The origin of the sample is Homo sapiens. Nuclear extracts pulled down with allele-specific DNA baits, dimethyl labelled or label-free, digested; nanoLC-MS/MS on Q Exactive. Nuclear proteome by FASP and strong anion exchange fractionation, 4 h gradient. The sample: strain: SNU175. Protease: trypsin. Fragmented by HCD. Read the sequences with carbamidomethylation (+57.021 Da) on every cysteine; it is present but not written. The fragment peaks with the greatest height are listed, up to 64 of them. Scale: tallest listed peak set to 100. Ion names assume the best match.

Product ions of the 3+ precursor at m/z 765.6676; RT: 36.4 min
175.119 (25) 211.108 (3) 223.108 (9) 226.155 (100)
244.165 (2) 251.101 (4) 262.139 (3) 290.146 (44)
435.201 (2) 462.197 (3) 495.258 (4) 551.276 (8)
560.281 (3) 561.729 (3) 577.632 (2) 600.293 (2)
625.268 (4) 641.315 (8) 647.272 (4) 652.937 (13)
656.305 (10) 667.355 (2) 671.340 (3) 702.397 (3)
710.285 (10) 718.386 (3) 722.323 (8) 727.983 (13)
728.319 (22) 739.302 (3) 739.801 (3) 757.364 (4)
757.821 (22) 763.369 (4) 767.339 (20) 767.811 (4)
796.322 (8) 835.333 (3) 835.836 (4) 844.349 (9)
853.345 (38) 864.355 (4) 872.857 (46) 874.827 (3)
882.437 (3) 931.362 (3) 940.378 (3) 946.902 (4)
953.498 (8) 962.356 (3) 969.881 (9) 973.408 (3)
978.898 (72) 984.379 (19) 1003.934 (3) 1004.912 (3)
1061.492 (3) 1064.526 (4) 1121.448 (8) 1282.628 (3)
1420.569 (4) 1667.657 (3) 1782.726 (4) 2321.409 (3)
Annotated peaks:
175.119: y1
290.146: y2
462.197: y4
739.302: y6
796.322: y7
853.345: y8
984.379: y9
1121.448: y10
710.285: y14++
844.349: y18++
872.857: y19++
978.898: y21++
652.937: y21+++
727.983: y23+++
211.108: b2
656.305: b15++
835.333: y8-H2O
835.836: y18-NH3++
864.355: y19-NH3++
226.155: int(PK)
495.258: int(PKPDG)
728.319: y23+++ isotope
Peptide: (+42.01)-APKPDGPGGGPGGSHMGGNYGDDR
Confidence in the match: secure, 99%
Runners-up: none found
Chemical formula: C94H139N31O35S | Monoisotopic mass: 2293.9771 Da | Mass error: +1.7 ppm | Matched intensity: 70% | Bonds covered: 14 of 23 | From protein: RNA-binding protein FUS (FUS, P35637) | Position in protein: 449-472 | Protein's organism: Homo sapiens | Observed mass: 2293.981 Da | Order taken from the database: P4-D5, P7-G10, P11-S14, N19-Y20, G21-D22